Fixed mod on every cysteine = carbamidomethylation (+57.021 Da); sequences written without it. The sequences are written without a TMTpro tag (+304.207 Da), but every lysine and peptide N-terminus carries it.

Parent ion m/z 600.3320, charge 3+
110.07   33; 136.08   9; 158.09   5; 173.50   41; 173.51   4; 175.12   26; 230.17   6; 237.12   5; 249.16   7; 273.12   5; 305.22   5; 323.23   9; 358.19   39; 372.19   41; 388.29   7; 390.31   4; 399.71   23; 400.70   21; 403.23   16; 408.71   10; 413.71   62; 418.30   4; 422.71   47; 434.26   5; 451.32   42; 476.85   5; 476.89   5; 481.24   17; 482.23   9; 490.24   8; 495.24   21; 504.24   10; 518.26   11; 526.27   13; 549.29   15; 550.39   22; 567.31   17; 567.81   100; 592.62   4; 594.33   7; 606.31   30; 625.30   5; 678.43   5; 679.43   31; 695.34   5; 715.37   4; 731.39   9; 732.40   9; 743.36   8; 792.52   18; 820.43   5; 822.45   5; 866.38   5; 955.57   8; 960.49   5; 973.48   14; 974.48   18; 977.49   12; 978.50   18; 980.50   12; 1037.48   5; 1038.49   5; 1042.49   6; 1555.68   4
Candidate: EDGHTYIEVK, secure, 99%
Formula: C68[13C]14H129N15[15N]4O25
Calculated monoisotopic mass: 1797.9758 Da
Bond coverage: 9 of 9
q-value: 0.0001
Protein: DNA helicase B (Helb, Q6NVF4)
Position in protein: 296-305
Stretches of unproven order: none
Labelled peaks: 451.32 y1, 550.39 y2, 679.43 y3, 792.52 y4, 955.57 y5, 434.26 b1, 549.29 b2, 606.31 b3, 743.36 b4, 372.19 b4^2, 422.71 b5^2, 504.24 b6^2, 625.30 b8^2, 413.71 b5-H2O^2, 495.24 b6-H2O^2, 715.37 a4, 594.33 parent-H2O^3, 110.07 H immonium, 136.08 Y immonium, 305.22 cleaved tag

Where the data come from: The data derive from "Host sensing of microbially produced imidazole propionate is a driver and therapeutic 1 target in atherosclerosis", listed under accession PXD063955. Biological source: Mus musculus. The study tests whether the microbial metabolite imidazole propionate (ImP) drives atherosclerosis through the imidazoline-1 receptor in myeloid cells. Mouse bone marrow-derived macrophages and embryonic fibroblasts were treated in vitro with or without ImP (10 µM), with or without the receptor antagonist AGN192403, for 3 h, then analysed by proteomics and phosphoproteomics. Protein digestion was performed with trypsin. The instrument in this experiment was Orbitrap Fusion; ions were fragmented by HCD.